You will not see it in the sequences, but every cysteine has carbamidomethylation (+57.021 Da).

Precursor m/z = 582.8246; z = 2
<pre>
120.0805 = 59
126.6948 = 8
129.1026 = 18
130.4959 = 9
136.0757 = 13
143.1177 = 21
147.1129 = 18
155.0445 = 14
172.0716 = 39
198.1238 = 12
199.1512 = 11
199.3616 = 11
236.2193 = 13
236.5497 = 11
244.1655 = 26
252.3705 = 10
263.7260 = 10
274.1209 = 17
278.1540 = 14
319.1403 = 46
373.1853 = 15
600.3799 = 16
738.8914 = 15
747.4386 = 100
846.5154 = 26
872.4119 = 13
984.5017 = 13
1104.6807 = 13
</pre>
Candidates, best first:
1. GNFVFAALTPK: confident
Modifications: none; Elemental formula: C56H85N13O14; Precursor error: +0.6 ppm; Explained intensity: 59%; Cleavages seen: 5 of 10; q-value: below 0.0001; Protein match: Claspin-like (LOC113498472, A0A7E5W171); Residues: 1349-1359; Taxon: Trichoplusia ni; Precursor neutral mass: 1163.635 Da; Residues the ladder does not order: G1-N2, F5-T9
Labelled peaks:
120.0805 → F immonium
129.1026 → y1-H2O
147.1129 → y1
155.0445 → b2-NH3
172.0716 → b2
244.1655 → y2
319.1403 → b3
747.4386 → y7
846.5154 → y8

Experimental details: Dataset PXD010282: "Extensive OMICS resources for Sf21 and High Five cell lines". The study's record names Spodoptera frugiperda and Trichoplusia ni. The sample: strain: High Five; material: cells; extract: tryptic peptides, high pH reversed-phase prefractionated; method: MaxQuant Andromeda peak list, HCD FTMS. The proteins had been digested by trypsin. Fragment m/z values are singly charged equivalents where a charge could be assigned, and as recorded otherwise.